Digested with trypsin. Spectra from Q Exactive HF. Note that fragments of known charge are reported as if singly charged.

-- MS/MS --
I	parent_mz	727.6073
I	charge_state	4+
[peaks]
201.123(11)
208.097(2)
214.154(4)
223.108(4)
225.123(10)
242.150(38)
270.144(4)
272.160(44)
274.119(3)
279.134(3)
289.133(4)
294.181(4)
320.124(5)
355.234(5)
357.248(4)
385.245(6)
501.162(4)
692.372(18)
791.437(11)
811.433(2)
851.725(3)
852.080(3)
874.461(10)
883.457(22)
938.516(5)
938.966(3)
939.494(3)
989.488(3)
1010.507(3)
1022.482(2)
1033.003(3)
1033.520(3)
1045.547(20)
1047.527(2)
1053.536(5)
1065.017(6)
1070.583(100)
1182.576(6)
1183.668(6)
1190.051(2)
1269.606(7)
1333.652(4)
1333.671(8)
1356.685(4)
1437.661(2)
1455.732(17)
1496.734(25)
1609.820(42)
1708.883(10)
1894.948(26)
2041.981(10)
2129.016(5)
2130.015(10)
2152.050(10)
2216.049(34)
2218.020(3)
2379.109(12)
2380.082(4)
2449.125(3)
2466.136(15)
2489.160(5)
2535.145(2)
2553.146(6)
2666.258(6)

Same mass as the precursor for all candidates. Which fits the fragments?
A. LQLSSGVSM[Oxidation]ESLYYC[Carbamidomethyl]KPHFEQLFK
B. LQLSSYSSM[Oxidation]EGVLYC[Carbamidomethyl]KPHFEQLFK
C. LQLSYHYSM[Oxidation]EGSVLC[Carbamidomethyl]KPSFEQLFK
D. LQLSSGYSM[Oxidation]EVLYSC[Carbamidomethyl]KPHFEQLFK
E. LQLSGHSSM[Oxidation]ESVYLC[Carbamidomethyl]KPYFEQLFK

B
The b and y ion matches total 14 for A, 20 for B, 9 for C, 13 for D and 9 for E.

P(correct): 99%
Interpreted peaks: 294.181 is y2+ | 811.433 is y6+ | 1045.547 is y8+ | 1333.671 is y10+ | 1496.734 is y11+ | 1609.820 is y12+ | 1708.883 is y13+ | 883.457 is y14++ | 1894.948 is y15+ | 2041.981 is y16+ | 2129.016 is y17+ | 1065.017 is y17++ | 2216.049 is y18+ | 2379.109 is y19+ | 1190.051 is y19++ | 2466.136 is y20+ | 851.725 is y21+++ | 2666.258 is y22+ | 242.150 is b2+ | 355.234 is b3+ | 938.966 is y15-H2O++ | 2152.050 is y18-CH4SO+ | 2449.125 is y20-NH3+ | 2535.145 is y21-H2O+ | 225.123 is b2-NH3+ | 214.154 is a2+ | 201.123 is internal LS | 289.133 is internal C[Carbamidomethyl]K | 2130.015 is y17+ isotope